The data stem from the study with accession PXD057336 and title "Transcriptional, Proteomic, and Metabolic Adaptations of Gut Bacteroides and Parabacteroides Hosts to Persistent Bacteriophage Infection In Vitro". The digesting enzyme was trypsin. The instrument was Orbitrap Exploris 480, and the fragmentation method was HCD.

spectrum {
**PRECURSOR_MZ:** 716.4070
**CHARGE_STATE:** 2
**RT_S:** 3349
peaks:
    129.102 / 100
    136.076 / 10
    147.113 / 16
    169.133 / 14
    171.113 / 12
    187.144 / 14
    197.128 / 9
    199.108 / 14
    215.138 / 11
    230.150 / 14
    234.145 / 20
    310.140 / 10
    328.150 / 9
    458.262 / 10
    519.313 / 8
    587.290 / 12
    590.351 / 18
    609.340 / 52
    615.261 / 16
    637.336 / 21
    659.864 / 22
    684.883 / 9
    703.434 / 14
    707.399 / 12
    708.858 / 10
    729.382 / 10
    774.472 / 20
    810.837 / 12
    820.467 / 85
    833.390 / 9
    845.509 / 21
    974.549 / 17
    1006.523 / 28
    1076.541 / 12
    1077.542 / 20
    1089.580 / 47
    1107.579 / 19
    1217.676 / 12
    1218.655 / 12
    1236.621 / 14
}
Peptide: LTKDEAAIATALSK, 99%
Mods: none; Molecular formula: C62H110N16O22; Error: +1.0 ppm; Bonds covered: 11 of 13; Measured neutral mass: 1430.799 Da
Identified fragments: y1-H2O (129.102), y1 (147.113), a2 (187.144), b2-H2O (197.128), b2 (215.138), TK internal (230.150), y2 (234.145), b4 (458.262), y5 (519.313), y6 (590.351), y12(2+) (609.340), y13(2+) (659.864), y7 (703.434), precursor-H2O(2+) (707.399), b7 (729.382), y8 (774.472), y9 (845.509), y10 (974.549), y11 (1089.580), y12 (1217.676)